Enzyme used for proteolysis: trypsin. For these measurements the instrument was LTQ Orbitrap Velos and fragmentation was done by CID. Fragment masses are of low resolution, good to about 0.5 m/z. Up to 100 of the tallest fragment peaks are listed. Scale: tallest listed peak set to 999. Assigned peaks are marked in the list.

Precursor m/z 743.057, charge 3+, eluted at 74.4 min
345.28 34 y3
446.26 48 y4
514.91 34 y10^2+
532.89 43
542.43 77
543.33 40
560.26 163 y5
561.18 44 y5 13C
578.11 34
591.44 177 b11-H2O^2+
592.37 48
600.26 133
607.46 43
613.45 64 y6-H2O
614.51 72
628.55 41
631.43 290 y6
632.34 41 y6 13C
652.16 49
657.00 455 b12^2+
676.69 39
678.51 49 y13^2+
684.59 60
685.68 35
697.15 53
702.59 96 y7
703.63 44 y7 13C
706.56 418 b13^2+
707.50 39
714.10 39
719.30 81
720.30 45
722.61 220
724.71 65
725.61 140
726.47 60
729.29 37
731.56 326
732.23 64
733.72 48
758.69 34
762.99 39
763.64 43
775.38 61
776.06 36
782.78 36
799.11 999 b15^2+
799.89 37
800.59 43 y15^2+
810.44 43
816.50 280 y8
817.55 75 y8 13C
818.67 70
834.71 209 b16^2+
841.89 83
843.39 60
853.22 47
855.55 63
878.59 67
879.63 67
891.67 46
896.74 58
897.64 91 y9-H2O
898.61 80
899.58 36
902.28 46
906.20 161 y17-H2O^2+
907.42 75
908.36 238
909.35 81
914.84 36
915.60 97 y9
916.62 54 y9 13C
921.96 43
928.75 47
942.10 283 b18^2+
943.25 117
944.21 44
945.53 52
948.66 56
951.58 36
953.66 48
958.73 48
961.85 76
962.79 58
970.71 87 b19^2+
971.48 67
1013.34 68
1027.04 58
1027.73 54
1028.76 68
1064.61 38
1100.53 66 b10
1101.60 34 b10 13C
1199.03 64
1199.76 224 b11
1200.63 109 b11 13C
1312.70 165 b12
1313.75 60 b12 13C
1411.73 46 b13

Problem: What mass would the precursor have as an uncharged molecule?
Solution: 2226.149 Da, from (m/z − 1.00728) × 3.

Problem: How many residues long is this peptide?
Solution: 21 amino acid residues.

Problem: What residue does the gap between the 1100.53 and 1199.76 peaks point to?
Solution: Difference 99.23, in line with valine (V) (residue mass 99.07).

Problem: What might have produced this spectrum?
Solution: LGDITQEDVEVIVNAANTGLR
Estimated confidence: firm, 99%

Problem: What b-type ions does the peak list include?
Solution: b10, b11, b12, b13, b15, b16, b18 and b19.

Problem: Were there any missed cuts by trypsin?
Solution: None present.